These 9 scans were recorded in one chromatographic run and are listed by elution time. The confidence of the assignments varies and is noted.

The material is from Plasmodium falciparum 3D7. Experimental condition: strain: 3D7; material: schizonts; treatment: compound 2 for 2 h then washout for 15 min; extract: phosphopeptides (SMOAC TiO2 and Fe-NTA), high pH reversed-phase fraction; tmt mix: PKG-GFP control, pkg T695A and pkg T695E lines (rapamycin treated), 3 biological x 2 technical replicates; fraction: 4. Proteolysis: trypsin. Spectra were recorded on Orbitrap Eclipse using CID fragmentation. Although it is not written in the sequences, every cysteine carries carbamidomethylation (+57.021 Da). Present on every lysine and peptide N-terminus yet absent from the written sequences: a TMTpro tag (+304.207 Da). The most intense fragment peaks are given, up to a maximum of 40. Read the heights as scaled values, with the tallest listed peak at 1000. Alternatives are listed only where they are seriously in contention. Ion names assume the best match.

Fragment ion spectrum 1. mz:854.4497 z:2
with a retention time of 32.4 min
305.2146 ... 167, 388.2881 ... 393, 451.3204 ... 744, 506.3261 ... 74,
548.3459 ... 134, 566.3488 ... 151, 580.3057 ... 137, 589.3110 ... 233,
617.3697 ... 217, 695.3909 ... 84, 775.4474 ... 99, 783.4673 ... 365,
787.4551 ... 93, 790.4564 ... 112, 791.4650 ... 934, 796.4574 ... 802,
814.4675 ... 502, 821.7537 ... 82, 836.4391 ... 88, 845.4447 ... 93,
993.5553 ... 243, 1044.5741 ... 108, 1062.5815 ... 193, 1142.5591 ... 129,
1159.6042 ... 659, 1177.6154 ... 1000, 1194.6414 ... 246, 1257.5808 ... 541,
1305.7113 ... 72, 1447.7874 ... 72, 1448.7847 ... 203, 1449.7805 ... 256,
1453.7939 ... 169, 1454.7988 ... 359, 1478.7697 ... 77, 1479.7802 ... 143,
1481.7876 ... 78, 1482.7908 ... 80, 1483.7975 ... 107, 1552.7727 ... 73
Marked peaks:
* 451.32 = y1
* 566.35 = y2
* 695.39 = y3
* 993.56 = y6
* 548.35 = b2
* 1142.56 = b7
* 1257.58 = b8
* 1062.58 = y7-H3PO4
* 617.37 = b3-H3PO4
* 1044.57 = b7-H3PO4
* 1159.60 = b8-H3PO4
* 580.31 = b8-H3PO4++
* 845.44 = precursor-H2O++
* 305.21 = tag ion
Shortlist:
  SRS(+79.97)GLQEDK | 98%

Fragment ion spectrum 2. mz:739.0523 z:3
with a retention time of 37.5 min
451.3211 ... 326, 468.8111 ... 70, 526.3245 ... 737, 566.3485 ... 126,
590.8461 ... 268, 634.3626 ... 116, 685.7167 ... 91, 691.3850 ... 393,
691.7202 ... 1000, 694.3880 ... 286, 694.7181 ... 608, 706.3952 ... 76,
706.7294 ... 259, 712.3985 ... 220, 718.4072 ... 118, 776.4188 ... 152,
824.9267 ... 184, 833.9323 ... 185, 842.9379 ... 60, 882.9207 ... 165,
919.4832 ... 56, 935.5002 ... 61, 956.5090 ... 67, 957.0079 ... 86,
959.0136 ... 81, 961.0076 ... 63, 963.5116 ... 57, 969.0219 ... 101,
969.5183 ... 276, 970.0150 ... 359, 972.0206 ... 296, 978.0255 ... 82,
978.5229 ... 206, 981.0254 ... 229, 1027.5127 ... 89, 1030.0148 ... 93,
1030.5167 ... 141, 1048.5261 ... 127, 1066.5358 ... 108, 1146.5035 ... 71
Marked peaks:
* 451.32 = y1
* 566.35 = y2
* 468.81 = b3++
* 526.32 = b4++
* 590.85 = b5++
* 634.36 = b6++
* 691.39 = b7++
* 882.92 = b10++
* 1066.54 = y7-H3PO4
* 1146.50 = y7-H2O
* 776.42 = b9-H3PO4++
* 833.93 = b10-H3PO4++
* 706.40 = precursor-H3PO4+++
Shortlist:
  KAQDESNTS(+79.97)DK | 90%
  KAQDESNT(+79.97)SDK | 10%
The site of the modification is ambiguous.

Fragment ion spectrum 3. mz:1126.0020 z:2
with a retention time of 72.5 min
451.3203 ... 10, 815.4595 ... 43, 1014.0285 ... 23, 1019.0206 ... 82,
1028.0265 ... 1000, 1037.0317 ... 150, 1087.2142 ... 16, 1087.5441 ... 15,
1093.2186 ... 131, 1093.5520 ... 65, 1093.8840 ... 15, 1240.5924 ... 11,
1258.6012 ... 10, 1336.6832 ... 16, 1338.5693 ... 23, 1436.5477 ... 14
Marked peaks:
* 451.32 = y1
* 815.46 = y4
* 1093.55 = y6
* 1336.68 = y8
* 1436.55 = b8
* 1338.57 = b8-H3PO4
Shortlist:
  S(+79.97)FS(+79.97)ESRYDYSNK | 80%
  S(+79.97)FSES(+79.97)RYDYSNK | 5%
  anything else | 15%
The site of the modification is ambiguous.

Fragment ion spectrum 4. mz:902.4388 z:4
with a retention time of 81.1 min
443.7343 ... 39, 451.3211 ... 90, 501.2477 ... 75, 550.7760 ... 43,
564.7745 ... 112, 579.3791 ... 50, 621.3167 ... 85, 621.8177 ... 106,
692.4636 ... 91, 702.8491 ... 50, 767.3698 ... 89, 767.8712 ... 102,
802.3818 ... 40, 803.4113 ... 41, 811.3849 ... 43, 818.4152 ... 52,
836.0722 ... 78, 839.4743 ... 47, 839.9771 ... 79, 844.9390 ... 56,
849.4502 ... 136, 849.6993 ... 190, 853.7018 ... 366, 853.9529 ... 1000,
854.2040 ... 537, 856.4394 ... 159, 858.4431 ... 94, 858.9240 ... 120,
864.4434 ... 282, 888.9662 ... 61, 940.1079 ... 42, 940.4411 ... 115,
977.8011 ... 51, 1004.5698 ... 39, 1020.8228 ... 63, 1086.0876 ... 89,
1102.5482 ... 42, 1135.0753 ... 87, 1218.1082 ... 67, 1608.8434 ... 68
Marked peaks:
* 451.32 = y1
* 579.38 = y2
* 692.46 = y3
* 1102.55 = y6
* 564.77 = b6++
* 621.32 = b7++
* 702.85 = b8++
* 767.37 = b9++
* 1004.57 = y6-H3PO4
* 621.82 = b7++ isotope
* 767.87 = b9++ isotope
Shortlist:
  QYHEEHIYESLGS(+79.97)KDS(+79.97)QDLQK | 50%
  QYHEEHIYES(+79.97)LGSKDS(+79.97)QDLQK | 35%
  anything else | 15%
The site of the modification is ambiguous.

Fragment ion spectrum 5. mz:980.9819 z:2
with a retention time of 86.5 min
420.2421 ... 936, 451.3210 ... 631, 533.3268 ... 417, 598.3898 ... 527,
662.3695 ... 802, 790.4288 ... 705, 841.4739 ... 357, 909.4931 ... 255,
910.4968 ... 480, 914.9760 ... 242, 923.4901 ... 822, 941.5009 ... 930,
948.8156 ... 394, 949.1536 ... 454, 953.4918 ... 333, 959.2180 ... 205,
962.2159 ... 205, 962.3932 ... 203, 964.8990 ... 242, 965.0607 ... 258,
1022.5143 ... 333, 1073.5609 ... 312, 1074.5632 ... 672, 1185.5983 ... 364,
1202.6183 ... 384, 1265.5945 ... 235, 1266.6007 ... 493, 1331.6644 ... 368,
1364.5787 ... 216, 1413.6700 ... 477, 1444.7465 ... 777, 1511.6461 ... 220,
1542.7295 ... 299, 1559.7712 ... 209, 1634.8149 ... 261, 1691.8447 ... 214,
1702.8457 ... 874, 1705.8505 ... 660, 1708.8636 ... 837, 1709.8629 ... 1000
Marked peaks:
* 451.32 = y1
* 598.39 = y2
* 841.47 = y4
* 420.24 = b1
* 533.33 = b2
* 662.37 = b3
* 790.43 = b4
* 953.49 = b5
* 910.50 = y5-H3PO4
* 1073.56 = y6-H3PO4
* 1022.51 = b6-H3PO4
* 1265.59 = b8-H3PO4
Shortlist:
  DIEQYS(+79.97)NEFK | 99%

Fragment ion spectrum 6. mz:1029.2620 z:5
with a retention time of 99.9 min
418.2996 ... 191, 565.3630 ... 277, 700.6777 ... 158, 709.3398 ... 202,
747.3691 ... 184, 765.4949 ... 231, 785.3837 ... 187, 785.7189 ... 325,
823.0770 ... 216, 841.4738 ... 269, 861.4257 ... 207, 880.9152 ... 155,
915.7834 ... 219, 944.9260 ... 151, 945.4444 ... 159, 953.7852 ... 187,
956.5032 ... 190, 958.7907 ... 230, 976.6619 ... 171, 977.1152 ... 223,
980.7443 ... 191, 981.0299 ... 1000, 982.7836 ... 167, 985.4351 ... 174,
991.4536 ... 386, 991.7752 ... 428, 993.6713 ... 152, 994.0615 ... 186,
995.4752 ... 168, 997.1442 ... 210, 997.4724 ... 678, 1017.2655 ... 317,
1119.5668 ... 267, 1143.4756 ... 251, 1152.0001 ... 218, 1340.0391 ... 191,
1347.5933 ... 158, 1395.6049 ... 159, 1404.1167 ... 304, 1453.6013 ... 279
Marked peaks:
* 565.36 = y2
* 841.47 = y4
* 956.50 = y5
* 1119.57 = y6
* 418.30 = b1
* 765.49 = b4
* 709.34 = b15+++
Shortlist:
  IPLHQQM(+15.99)NNANEYDHININYDS(+79.97)NDECLETHYDFENK | 45%
  IPLHQQM(+15.99)NNANEYDHININYDSNDECLET(+79.97)HYDFENK | 25%
  IPLHQQM(+15.99)NNANEY(+79.97)DHININYDSNDECLETHYDFENK | 10%
  IPLHQQM(+15.99)NNANEYDHININY(+79.97)DSNDECLETHYDFENK | 5%
The site of the modification is ambiguous.

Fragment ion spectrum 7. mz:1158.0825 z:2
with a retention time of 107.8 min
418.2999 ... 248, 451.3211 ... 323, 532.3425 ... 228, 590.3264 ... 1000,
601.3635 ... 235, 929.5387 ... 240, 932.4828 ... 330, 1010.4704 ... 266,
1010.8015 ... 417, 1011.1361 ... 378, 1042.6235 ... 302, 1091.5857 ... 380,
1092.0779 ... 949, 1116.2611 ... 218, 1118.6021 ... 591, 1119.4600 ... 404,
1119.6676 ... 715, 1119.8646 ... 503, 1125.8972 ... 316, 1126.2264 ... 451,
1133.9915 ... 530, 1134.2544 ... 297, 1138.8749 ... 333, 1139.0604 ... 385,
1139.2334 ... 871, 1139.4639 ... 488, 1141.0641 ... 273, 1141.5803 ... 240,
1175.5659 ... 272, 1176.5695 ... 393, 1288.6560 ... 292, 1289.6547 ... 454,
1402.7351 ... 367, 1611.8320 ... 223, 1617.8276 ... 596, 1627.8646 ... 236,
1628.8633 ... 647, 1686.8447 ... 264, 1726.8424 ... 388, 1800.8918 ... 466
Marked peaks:
* 590.33 = y5
* 932.48 = y8
* 1175.57 = y10
* 1288.66 = y11
* 418.30 = b1
* 532.34 = b2
* 601.36 = b3-H3PO4
* 929.54 = b6-H3PO4
* 1042.62 = b7-H3PO4
* 1627.86 = b12-H3PO4
* 1176.57 = y10 isotope
* 1289.65 = y11 isotope
Shortlist:
  LNS(+79.97)SQLLNENLDNTLSR | 60%
  LNSS(+79.97)QLLNENLDNTLSR | 30%
The site of the modification is ambiguous.

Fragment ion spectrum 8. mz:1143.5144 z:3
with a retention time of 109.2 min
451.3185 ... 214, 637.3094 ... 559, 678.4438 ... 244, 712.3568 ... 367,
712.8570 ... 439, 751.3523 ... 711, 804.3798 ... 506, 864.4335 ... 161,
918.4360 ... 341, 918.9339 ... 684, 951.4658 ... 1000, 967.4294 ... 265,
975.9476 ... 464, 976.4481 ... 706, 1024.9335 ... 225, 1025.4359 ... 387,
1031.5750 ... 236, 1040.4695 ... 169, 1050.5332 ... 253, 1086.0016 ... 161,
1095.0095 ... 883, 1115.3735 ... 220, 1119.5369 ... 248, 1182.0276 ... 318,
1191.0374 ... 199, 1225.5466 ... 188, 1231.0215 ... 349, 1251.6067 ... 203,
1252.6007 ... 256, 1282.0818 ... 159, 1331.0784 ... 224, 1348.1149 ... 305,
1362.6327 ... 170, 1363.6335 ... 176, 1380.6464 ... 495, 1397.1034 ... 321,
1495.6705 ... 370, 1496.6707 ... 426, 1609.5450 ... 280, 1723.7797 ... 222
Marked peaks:
* 637.31 = y5
* 751.35 = y6
* 864.43 = y7
* 951.47 = y8
* 1050.53 = y9
* 1251.61 = y11
* 1380.65 = y12
* 1495.67 = y13
* 1723.78 = y15
* 1031.58 = b6
* 712.36 = b9++
* 967.43 = b13++
* 1024.93 = b14++
* 1362.63 = y12-H2O
* 1363.63 = y12-NH3
* 804.38 = b11-H3PO4++
* 918.44 = b13-H3PO4++
* 975.95 = b14-H3PO4++
* 1040.47 = b15-H3PO4++
* 1231.02 = b18-NH3++
* 1331.08 = b20-NH3++
* 712.86 = b9++ isotope
* 918.93 = b13-H3PO4++ isotope
* 976.45 = b14-H3PO4++ isotope
* 1025.44 = b14++ isotope
* 1252.60 = y11 isotope
* 1496.67 = y13 isotope
Shortlist:
  DRNVEINYDS(+79.97)DIDDENSVSINPSMFR | 90%

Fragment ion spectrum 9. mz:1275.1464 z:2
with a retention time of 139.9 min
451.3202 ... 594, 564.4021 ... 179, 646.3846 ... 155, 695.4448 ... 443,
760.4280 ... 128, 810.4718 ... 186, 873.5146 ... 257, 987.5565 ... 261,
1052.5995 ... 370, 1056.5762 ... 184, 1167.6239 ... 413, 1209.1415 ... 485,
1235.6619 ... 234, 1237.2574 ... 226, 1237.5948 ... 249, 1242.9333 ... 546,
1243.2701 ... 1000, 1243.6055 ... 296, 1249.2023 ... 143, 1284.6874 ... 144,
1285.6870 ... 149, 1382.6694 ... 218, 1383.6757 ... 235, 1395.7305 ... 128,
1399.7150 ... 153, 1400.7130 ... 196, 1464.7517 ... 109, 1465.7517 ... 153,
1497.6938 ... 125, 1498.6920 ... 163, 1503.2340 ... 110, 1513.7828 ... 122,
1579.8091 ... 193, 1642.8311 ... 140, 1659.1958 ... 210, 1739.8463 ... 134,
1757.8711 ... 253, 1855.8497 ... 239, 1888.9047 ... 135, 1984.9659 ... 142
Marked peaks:
* 451.32 = y1
* 564.40 = y2
* 695.44 = y3
* 810.47 = y4
* 1052.60 = y6
* 1167.62 = y7
* 1395.73 = y9
* 646.38 = b3
* 760.43 = b4
* 873.51 = b5
* 987.56 = b6
* 1382.67 = b9
* 1497.69 = b10
* 1464.75 = y10-H3PO4
* 1056.58 = b7-H3PO4
* 1284.69 = b9-H3PO4
* 1399.72 = b10-H3PO4
* 1285.69 = b9-H3PO4 isotope
* 1383.68 = b9 isotope
* 1400.71 = b10-H3PO4 isotope
* 1465.75 = y10-H3PO4 isotope
* 1498.69 = b10 isotope
Shortlist:
  NINNLNS(+79.97)LDDLEDMIK | 99%